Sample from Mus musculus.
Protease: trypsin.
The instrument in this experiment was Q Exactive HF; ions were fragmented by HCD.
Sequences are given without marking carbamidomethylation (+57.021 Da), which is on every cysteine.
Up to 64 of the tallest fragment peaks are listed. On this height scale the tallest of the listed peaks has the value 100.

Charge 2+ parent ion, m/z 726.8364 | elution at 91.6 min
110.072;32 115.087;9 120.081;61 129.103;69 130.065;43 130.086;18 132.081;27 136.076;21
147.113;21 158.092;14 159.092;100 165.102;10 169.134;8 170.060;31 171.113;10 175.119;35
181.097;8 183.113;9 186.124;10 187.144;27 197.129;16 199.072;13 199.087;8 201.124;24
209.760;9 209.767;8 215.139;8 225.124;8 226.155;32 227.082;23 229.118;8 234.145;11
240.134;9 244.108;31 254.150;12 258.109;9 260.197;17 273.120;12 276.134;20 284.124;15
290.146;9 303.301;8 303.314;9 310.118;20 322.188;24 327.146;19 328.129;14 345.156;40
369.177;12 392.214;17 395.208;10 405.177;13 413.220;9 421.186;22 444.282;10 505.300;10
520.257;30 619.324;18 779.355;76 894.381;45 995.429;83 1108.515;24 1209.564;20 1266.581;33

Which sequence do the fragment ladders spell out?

For the precursor at m/z 726.8364 in charge state 2+, the neutral mass is 1451.658 Da.

Series: y; read from: C-terminus; start: water plus a proton (19.018):
y2 290.146: +271.128 = a mass that would fit D + R
y3 421.186: +131.040 = M
y4 520.257: +99.071 = V
y5 619.324: +99.067 = V
y6 779.355: +160.031 = C(+57.02)
y7 894.381: +115.026 = D
y8 995.429: +101.048 = T
y9 1108.515: +113.086 = L/I
y10 1209.564: +101.049 = T
y11 1266.581: +57.017 = G
Remainder from the last y ion to MH+: 186.08 = W

b fragments, read from the N-terminus, starting with one proton (1.007):
b2 244.108: +243.101 = a mass that would fit D + Q, or E + N, or G + W
b3 345.156: +101.048 = T

Sequence with mass gaps: WGTLTDCVVM{271.128}. Mass does not tell L from I, so L stands for either.

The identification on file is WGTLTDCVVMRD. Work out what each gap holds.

Gap 271.128 -> RD (271.128)
Calculated mass 1451.654 Da; observed 1451.658 Da.

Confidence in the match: secure, 99%
Annotated peaks:
159.09  immonium W
244.11  b2
273.12  y2-NH3
290.15  y2
327.15  b3-H2O
345.16  b3
421.19  y3
520.26  y4
619.32  y5
779.36  y6
894.38  y7
995.43  y8
1108.52  y9
1209.56  y10
1266.58  y11